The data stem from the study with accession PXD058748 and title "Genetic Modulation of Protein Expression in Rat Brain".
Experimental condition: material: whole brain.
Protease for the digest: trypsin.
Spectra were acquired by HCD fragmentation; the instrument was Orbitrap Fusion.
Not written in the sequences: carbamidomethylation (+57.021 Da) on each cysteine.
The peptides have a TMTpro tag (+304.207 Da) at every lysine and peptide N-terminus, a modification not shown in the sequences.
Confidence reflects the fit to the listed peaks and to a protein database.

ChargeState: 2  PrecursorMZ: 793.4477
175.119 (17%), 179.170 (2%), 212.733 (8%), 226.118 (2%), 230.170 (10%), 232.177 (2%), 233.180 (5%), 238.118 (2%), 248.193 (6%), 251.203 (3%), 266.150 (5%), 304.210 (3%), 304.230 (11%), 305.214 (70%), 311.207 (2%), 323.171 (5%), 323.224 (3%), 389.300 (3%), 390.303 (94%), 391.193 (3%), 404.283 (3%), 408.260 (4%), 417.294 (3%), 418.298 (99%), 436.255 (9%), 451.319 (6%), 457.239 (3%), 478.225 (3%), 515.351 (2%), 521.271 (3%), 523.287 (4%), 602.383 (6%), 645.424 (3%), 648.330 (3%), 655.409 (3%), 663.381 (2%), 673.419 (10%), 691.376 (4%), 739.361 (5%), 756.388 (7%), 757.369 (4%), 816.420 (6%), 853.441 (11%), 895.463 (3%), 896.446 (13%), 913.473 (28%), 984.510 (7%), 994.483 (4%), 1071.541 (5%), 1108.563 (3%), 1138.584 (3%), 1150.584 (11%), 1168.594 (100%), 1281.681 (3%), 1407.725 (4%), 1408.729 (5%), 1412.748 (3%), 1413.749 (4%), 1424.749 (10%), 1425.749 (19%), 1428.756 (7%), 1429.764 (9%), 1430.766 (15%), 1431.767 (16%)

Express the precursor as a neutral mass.
It is 1584.881 Da, since (m/z − 1.00728) × 2 gives that value.

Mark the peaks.
175.12 y1; 226.12 internal-PAG; 266.15 internal-APP; 305.21 whole tag; 323.17 internal-PPAG; 390.30 a1; 391.19 y3; 418.30 b1; 436.26 internal-PPAGL; 457.24 y9++; 478.23 y4; 515.35 b2; 521.27 internal-PSAPPA; 523.29 internal-PPAGLS; 602.38 b3; 645.42 a4; 648.33 y6; 655.41 b4-H2O; 673.42 b4; 816.42 y8; 895.46 y9-H2O; 896.45 y9-NH3; 913.47 y9; 984.51 y10; 1071.54 y11; 1150.58 y12-H2O; 1168.59 y12

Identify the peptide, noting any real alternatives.
IPSAPPAGLSSER
Confidence: 99%
Alternative assignments: none in contention

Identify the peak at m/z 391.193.
You are looking at y3 at m/z 391.193, which corresponds to the last 3 residues (SER), charge 1+.

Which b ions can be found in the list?
b1, b2, b3 and b4.

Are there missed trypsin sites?
The peptide contains none.